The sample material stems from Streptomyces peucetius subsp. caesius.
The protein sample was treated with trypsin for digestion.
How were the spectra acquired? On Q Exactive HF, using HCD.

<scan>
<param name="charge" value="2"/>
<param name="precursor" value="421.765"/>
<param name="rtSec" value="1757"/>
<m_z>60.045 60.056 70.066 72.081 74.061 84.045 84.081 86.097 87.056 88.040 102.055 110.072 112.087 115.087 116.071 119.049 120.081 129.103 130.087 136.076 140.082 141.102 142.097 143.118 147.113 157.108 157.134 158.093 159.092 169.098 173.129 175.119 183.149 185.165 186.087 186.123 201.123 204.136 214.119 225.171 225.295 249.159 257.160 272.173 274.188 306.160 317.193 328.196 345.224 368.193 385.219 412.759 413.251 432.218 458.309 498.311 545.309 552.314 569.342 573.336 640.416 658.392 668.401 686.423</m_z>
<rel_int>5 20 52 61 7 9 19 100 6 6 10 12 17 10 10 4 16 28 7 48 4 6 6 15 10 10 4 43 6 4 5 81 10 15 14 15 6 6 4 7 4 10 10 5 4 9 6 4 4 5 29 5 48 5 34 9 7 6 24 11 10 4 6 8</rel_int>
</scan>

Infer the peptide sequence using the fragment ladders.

The precursor at m/z 421.765 with charge 2+ has a neutral mass of 841.515 Da.

y series | from C-terminus | start H2O + H+ (19.018):
y1 175.119: +156.101 = R
y2 274.188: +99.069 = V
y3 345.224: +71.036 = A
y4 458.309: +113.085 = L/I
y5 573.336: +115.027 = D
y6 686.423: +113.087 = L/I
Beyond the last y ion, up to the whole peptide (MH+): 156.10 = R

b series, reading in from the N-terminus, initial value a proton (1.007):
b ion 385.219: +384.212 = a gap, not read here
b ion 569.342: +184.123 = a gap that could be A + L/I
From the last b ion to the whole peptide (MH+, less water): 255.17 = a gap that could be R + V

We match the spectrum to RLDLAVR, calculated mass 841.513 Da. Caveat: nothing in these steps tells L from I.

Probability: 99%
Interpreted peaks:
| m/z | ion |
|---|---|
| 72.081 | imm. V |
| 86.097 | imm. L/I |
| 88.040 | imm. D |
| 112.087 | imm. R-NH3 |
| 157.108 | y1-H2O |
| 158.093 | y1-NH3 |
| 175.119 | y1 |
| 257.160 | y2-NH3 |
| 274.188 | y2 |
| 328.196 | y3-NH3 |
| 345.224 | y3 |
| 368.193 | b3-NH3 |
| 385.219 | b3 |
| 412.759 | p-H2O(2+) |
| 413.251 | p-NH3(2+) |
| 458.309 | y4 |
| 552.314 | b5-NH3 |
| 569.342 | b5 |
| 573.336 | y5 |
| 686.423 | y6 |